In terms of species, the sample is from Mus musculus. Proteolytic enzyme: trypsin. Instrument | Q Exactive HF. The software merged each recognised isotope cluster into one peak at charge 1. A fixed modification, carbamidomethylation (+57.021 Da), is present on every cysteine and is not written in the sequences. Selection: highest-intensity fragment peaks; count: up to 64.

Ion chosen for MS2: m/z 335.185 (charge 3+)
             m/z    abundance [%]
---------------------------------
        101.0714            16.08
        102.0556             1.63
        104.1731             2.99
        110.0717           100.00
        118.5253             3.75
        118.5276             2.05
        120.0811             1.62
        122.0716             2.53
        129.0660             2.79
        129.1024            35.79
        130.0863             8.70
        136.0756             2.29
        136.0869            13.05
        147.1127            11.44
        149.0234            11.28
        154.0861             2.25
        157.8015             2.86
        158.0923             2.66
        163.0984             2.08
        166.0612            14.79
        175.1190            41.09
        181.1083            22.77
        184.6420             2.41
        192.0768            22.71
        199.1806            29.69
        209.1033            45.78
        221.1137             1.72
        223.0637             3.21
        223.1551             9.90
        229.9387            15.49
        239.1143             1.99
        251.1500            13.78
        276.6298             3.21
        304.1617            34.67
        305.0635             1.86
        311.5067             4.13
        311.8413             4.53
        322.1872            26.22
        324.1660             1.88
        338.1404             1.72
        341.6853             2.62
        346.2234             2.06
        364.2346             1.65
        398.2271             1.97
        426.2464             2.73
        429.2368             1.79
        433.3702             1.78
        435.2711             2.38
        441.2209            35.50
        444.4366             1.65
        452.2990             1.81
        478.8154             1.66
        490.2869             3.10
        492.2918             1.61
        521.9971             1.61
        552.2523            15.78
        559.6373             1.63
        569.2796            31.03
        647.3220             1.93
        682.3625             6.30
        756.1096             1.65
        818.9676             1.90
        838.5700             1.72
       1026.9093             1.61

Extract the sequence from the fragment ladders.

Neutral precursor mass: 1002.533 Da, from m/z 335.185 at charge 3+.

We read the y series from the C-terminus, starting from water plus a proton (19.018):
y1 175.1190: +156.1012 = R
y2 304.1617: +129.0427 = E
y3 441.2209: +137.0592 = H
y4 569.2796: +128.0587 = Q
y5 682.3625: +113.0829 = L/I
Mass difference, last y ion to MH+: 321.18 = a stretch of undetermined residues

b series, reading in from the N-terminus, initial value a proton (1.007):
b2 209.1033: +208.0960 = possibly A + H
b3 322.1872: +113.0839 = L/I
b4 435.2711: +113.0839 = L/I

These steps get as far as [208.0960 Da]LLQHER, leaving the gaps open. Leu and Ile weigh the same, so both are written L.

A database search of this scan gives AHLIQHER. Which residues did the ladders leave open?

AH accounts for the 208.0960 gap (calc. 208.096).
Its calculated mass is 1002.536 Da, and the precursor gives 1002.533.

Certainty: 99%
Marked peaks:
mz,ion
175.12,y1
304.16,y2
441.22,y3
221.11,y3^2
569.28,y4
682.36,y5
341.69,y5^2
398.23,y6^2
311.51,y7^3
209.10,b2
322.19,b3
435.27,b4
158.09,y1-17
552.25,y4-17
276.63,y4-17^2
181.11,a2
223.16,int HL-28
251.15,int HL
364.23,int HLI
492.29,int HLIQ
101.07,imm(Q)
102.06,imm(E)
110.07,imm(H)
311.84,y7^3 M+1